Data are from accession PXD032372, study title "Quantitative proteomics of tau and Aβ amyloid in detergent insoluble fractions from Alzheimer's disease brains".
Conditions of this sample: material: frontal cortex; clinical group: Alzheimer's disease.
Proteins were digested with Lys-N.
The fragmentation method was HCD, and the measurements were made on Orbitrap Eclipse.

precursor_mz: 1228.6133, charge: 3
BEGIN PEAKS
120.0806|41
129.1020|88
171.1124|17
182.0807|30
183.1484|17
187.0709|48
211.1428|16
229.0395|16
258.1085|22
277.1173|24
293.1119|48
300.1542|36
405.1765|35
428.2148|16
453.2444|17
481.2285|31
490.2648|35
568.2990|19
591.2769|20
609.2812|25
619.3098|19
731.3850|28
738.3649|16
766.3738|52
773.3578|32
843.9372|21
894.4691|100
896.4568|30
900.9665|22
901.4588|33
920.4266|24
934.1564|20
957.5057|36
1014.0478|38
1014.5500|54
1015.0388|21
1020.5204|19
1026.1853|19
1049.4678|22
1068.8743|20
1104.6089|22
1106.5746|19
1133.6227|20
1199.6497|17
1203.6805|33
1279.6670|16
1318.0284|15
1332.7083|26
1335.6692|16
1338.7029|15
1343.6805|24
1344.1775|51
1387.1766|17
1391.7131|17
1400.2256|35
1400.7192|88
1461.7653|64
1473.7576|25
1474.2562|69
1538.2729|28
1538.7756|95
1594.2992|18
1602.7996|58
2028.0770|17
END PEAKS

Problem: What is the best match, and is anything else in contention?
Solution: KVFDEFKPLVEEPQNLIKQNC[Carbamidomethyl]ELFEQLGEY
Reliability: 99%

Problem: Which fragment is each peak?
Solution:
  120.0806 immonium F
  171.1124 int LG
  182.0807 y1
  187.0709 int GE
  211.1428 b2-NH3
  258.1085 int EQ
  277.1173 int EF
  293.1119 y2-H2O
  300.1542 int LGE
  405.1765 int FEQ
  428.2148 int EQLG
  453.2444 int PQNL
  481.2285 y4
  490.2648 b4
  568.2990 int PLVEE
  591.2769 y5-H2O
  609.2812 y5
  619.3098 b5
  731.3850 b12++
  766.3738 b6
  843.9372 b14++
  894.4691 b7
  900.9665 b15++
  957.5057 b16++
  1014.0478 b17++
  1014.5500 b17++ M+1
  1104.6089 b9
  1133.6227 b19-NH3++
  1203.6805 b10
  1332.7083 b11
  1343.6805 b22++
  1344.1775 b22++ M+1
  1387.1766 y23-NH3++
  1391.7131 b23-NH3++
  1400.2256 b23++
  1400.7192 b23++ M+1
  1461.7653 b12
  1473.7576 b24++
  1474.2562 b24++ M+1
  1538.2729 b25++
  1538.7756 b25++ M+1

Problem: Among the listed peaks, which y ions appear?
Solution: y1, y4 and y5.